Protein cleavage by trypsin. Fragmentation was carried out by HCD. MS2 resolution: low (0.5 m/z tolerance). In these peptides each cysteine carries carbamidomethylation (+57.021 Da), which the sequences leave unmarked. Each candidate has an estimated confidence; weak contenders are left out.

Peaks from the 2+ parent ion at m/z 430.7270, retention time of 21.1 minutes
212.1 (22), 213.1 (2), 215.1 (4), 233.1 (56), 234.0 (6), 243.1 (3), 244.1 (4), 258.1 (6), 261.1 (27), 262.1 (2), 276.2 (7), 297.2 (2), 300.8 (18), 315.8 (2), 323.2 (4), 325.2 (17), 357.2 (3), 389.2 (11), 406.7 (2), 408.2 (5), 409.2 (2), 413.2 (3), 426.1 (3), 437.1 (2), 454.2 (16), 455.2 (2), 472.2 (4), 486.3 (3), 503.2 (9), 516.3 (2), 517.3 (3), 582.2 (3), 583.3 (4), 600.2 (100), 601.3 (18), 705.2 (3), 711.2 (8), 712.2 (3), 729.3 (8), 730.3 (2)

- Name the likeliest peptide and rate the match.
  {"LETQQNK": "95%"}

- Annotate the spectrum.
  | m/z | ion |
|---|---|
| 215.1 | a2 |
| 244.1 | y2-NH3 |
| 261.1 | y2 |
| 300.8 | y5-H2O++ |
| 389.2 | y3 |
| 454.2 | b4-H2O |
| 472.2 | b4 |
| 517.3 | y4 |
| 582.2 | b5-H2O |
| 583.3 | b5-NH3 |
| 600.2 | b5 |
| 729.3 | y6-H2O |

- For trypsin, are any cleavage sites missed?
  None.